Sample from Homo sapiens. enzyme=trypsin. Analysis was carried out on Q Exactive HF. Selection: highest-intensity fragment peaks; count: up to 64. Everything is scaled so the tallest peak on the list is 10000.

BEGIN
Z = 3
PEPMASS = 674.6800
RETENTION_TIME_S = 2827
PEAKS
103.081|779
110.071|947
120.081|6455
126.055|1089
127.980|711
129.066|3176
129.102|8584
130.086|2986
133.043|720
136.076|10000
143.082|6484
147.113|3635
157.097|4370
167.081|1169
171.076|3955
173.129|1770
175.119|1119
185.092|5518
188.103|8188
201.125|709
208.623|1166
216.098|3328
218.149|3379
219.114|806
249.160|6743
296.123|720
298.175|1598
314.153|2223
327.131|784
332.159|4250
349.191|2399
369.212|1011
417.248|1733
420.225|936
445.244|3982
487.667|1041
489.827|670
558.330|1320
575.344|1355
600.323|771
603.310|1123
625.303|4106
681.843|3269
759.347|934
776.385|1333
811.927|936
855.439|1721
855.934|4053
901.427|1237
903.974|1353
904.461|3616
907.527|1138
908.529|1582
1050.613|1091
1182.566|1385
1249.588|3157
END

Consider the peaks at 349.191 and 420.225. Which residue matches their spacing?
Gap of 71.034 observed, consistent with residue mass 71.037 for alanine (A).

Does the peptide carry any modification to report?
Yes, report carbamidomethylation on C9.

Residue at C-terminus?
Residue: lysine (K).

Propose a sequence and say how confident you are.
NTPSFLIAC[+57.0215]NKQDIAMAK
Reliability: almost certain, 99%

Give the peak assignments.
147.113 is y1; 218.149 is y2; 349.191 is y3; 420.225 is y4; 776.385 is y7; 1249.588 is y11; 625.303 is y11 2+; 681.843 is y12 2+; 811.927 is y14 2+; 855.439 is y15 2+; 903.974 is y16 2+; 216.098 is b2; 129.102 is y1-H2O; 130.086 is y1-NH3; 201.125 is y2-NH3; 332.159 is y3-NH3; 296.123 is b3-NH3; 188.103 is a2; 445.244 is internal-PSFL; 558.330 is internal-PSFLI; 120.081 is imm F; 133.043 is imm C(cam)